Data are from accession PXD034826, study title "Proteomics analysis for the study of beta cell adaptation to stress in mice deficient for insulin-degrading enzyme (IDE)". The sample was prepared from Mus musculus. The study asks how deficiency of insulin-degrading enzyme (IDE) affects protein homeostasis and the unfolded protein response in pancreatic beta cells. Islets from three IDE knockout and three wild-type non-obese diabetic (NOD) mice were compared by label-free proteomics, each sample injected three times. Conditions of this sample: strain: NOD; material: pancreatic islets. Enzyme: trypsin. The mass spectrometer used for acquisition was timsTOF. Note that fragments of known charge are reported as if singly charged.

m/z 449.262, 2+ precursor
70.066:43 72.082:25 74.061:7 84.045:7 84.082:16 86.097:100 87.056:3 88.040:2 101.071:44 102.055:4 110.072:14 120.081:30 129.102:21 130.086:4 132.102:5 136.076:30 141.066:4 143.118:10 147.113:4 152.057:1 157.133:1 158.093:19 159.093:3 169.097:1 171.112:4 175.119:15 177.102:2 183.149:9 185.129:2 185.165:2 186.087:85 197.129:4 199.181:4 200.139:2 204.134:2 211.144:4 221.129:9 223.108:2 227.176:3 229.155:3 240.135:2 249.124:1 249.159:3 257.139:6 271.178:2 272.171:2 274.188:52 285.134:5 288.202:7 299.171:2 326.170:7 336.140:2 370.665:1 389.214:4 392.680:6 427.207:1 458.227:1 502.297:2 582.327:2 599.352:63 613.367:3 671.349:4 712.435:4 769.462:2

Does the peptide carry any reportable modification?
Yes, specifically carbamidomethylation on the N-terminus.

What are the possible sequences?
[+57.0215]-AGLPIDVR
Assignment confidence: strong, 85%
Other possibilities: none in contention

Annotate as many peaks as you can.
175.12 y1 | 274.19 y2 | 389.21 y3 | 502.30 y4 | 599.35 y5 | 712.44 y6 | 769.46 y7 | 186.09 b2 | 299.17 b3 | 582.33 y5-17 | 101.07 a1 | 158.09 a2 | 271.18 a3 | 143.12 internal GL-28 | 171.11 internal GL | 183.15 internal LP-28 | 211.14 internal LP | 326.17 internal PID | 70.07 imm(P) | 72.08 imm(V) | 86.10 imm(L/I) | 88.04 imm(D)

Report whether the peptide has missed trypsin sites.
Count: 0.